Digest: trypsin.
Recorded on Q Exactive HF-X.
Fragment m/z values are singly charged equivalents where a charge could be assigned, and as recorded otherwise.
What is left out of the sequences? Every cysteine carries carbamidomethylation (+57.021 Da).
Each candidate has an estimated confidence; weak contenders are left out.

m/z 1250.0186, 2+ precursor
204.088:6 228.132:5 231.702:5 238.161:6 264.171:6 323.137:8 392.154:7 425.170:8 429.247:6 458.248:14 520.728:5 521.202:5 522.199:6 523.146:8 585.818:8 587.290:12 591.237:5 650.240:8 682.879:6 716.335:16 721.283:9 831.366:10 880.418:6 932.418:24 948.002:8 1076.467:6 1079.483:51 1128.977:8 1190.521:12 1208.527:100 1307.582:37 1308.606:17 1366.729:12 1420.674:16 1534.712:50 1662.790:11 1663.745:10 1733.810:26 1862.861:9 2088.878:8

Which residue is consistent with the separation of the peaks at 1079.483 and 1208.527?
Observed difference: 129.044. Matching residue: glutamate (E). Residue mass: 129.043.

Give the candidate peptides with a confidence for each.
ENPS(ph)EEAQNLVEFTDEEGYGR(+6), 0.99

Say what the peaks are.
238.161 (y2), 323.137 (b3-H2O), 458.248 (y4), 523.146 (internal-PS(ph)EE), 587.290 (y5), 716.335 (y6), 831.366 (y7), 932.418 (y8), 1079.483 (y9), 1190.521 (y10-H2O), 1208.527 (y10), 1307.582 (y11), 1420.674 (y12), 1534.712 (y13), 1662.790 (y14), 1733.810 (y15), 1862.861 (y16)

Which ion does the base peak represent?
Peak m/z 1208.527 -> y10: the last 10 residues (EFTDEEGYGR), charge 1+.

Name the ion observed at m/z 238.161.
The signal at m/z 238.161 corresponds to y2, namely the last 2 residues (GR), charge 1+.

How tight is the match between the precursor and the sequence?
The computed m/z is 1250.0182; the error is therefore +0.3 ppm.